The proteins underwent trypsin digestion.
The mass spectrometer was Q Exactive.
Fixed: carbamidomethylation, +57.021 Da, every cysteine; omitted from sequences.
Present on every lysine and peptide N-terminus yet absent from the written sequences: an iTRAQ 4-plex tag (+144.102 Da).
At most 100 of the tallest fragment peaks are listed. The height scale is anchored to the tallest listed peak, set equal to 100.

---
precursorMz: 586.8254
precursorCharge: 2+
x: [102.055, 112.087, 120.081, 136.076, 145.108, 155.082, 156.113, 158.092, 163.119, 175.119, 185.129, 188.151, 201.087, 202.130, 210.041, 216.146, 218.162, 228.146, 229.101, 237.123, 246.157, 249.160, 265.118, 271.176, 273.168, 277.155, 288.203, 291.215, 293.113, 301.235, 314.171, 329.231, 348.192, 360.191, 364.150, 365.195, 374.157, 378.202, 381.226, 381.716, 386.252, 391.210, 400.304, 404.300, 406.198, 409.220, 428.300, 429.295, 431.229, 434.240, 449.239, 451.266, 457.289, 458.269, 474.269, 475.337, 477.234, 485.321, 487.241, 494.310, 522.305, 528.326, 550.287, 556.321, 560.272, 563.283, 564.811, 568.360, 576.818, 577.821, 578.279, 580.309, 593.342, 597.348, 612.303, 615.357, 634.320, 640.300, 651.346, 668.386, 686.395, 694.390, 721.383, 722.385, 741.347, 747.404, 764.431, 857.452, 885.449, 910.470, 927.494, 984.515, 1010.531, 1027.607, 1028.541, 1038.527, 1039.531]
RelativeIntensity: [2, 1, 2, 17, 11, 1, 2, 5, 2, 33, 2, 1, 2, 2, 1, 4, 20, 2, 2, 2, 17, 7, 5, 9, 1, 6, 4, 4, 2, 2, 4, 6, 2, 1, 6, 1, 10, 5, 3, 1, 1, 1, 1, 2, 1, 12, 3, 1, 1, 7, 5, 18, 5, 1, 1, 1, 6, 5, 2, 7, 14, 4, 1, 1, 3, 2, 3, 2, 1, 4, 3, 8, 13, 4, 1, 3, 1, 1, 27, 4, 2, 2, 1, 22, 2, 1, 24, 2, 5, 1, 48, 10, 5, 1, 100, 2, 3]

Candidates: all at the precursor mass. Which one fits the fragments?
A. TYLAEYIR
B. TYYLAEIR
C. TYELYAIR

TYLAEYIR, option A. Matched ions (b and y): 13 for A, 7 for B and 9 for C.

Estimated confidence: almost certain, 99%
Fragment assignments:
| m/z | ion |
|---|---|
| 102.055 | immonium E |
| 112.087 | immonium R-NH3 |
| 136.076 | immonium Y |
| 145.108 | whole tag |
| 158.092 | y1-NH3 |
| 175.119 | y1 |
| 185.129 | internal LA |
| 201.087 | internal AE |
| 218.162 | a1 |
| 246.157 | b1 |
| 249.160 | internal YL-CO |
| 265.118 | internal EY-CO |
| 271.176 | y2-NH3 |
| 277.155 | internal YL |
| 288.203 | y2 |
| 293.113 | internal EY |
| 314.171 | internal LAE |
| 348.192 | internal YLA |
| 364.150 | internal AEY |
| 381.226 | a2 |
| 391.210 | b2-H2O |
| 406.198 | internal EYI |
| 409.220 | b2 |
| 434.240 | y3-NH3 |
| 451.266 | y3 |
| 477.234 | internal YLAE |
| 494.310 | a3 |
| 522.305 | b3 |
| 563.283 | y4-NH3 |
| 577.821 | p-H2O(2+) |
| 580.309 | y4 |
| 593.342 | b4 |
| 634.320 | y5-NH3 |
| 651.346 | y5 |
| 694.390 | a5 |
| 722.385 | b5 |
| 747.404 | y6-NH3 |
| 764.431 | y6 |
| 857.452 | a6 |
| 885.449 | b6 |
| 910.470 | y7-NH3 |
| 927.494 | y7 |